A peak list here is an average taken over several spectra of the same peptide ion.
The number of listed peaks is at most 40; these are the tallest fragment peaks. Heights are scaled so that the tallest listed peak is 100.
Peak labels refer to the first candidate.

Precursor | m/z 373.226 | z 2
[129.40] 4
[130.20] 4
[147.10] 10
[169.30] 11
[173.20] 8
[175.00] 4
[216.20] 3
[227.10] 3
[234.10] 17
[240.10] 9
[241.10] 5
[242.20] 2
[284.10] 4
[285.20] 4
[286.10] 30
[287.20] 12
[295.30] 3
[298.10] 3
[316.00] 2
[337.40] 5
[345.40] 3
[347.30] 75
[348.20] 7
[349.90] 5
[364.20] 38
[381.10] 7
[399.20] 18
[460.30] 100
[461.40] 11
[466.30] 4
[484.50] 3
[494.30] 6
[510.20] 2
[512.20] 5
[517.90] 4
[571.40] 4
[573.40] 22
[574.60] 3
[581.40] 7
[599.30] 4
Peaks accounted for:
* 147.10 = y1 +K
* 234.10 = y2 +S
* 347.30 = y3 +L
* 460.30 = y4 +I
* 573.40 = y5 +L
* 173.20 = b2 +DG
* 286.10 = b3 +L
* 399.20 = b4 +I
* 512.20 = b5 +L
* 599.30 = b6 +S
* 216.20 = y2-H2O
* 494.30 = b5-H2O
* 581.40 = b6-H2O
* 364.20 = precursor-H2O++
* 461.40 = y4 13C
* 574.60 = y5 13C
Peptide: DGLILSK - 0.99
Mods: none; Formula: C33H60N8O11; Explained intensity: 76%; Bond coverage: 5 of 6; Protein: Fimbrin (fim1, O59945)

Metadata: Sample from Schizosaccharomyces pombe. The fragmentation method was CID. Fragment masses are of low resolution, good to about 0.5 m/z.